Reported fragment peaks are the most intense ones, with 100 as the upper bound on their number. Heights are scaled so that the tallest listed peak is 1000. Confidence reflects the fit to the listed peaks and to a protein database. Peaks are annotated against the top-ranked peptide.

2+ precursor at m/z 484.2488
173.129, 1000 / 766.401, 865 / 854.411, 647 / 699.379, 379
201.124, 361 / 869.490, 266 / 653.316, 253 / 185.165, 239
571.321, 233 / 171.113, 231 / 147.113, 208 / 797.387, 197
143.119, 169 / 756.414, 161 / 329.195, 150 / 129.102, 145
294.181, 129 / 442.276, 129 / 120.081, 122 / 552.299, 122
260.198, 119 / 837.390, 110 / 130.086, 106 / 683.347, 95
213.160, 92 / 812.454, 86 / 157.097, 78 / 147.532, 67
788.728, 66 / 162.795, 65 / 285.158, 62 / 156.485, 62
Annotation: {"147.113": "y1 +K", "260.198": "y2 +L", "552.299": "y4 +YE", "683.347": "y5 +M", "797.387": "y6 +N", "854.411": "y7 +G", "171.113": "b2 +LG", "285.158": "b3 +N", "129.102": "y1-H2O", "130.086": "y1-NH3", "837.390": "y7-NH3", "143.119": "a2"}
Assignment: LGNMYELK, probability 99%
PTMs: none | Monoisotopic mass: 966.4845 Da | Matched intensity: 32% | Cleavages seen: 6 of 7 | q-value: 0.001 | Protein: Poly [ADP-ribose] polymerase 1 (PARP1, P09874) | Species: Homo sapiens | Termini: one end was not made by the enzyme | Residues the ladder does not order: Y5-E6

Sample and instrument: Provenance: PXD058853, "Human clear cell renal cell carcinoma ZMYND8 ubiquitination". The sample is from Homo sapiens. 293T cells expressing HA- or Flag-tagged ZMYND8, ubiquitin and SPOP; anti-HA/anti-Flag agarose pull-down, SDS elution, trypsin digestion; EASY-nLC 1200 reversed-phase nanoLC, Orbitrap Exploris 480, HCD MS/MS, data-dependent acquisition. Sample conditions: strain: HEK293T; material: cell lysate immunoprecipitate; genotype: overexpression of tagged ZMYND8, ubiquitin and SPOP. Proteolytic enzyme: trypsin. Peaks come from MaxQuant's processed lists, in which most multiply charged fragments are given as 1+.